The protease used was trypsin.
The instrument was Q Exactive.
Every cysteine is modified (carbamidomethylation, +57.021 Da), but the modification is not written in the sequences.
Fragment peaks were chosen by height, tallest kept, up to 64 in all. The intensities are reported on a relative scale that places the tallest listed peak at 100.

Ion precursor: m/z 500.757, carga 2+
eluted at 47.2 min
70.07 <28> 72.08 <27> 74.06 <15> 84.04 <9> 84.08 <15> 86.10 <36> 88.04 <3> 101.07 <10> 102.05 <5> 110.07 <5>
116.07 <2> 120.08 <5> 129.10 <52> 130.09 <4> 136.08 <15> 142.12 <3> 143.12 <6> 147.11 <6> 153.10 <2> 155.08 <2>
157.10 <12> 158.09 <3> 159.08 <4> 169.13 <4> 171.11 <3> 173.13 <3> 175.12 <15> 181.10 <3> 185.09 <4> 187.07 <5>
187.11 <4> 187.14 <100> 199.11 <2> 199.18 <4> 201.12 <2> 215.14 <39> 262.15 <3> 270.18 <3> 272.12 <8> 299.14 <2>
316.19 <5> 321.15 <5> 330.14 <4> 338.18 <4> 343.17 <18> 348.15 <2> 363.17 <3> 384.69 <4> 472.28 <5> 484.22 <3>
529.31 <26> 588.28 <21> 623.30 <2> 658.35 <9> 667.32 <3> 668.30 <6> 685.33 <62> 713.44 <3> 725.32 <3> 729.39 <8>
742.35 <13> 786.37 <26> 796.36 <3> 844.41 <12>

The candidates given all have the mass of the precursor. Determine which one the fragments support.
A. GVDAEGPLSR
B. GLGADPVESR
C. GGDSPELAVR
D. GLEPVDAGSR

Result: A, GVDAEGPLSR.

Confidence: firm
Assignments: Imm-P (70.07) | Imm-V (72.08) | Imm-E-H2O (84.04) | Imm-L/I (86.10) | Imm-D (88.04) | Imm-E (102.05) | a(2) (129.10) | b(2) (157.10) | y(1)-NH3 (158.09) | y(1) (175.12) | y(2) (262.15) | b(3) (272.12) | y(4) (472.28) | y(5) (529.31) | y(6) (658.35) | y(7) (729.39) | y(8) (844.41)
Likely interfering peptide: TLTPSYYR/2 at m/z 500.76, with b(2) (215.14) | b(3) (316.19) | y(2) (338.18) | y(4) (588.28) | y(5) (685.33) | y(6) (786.37)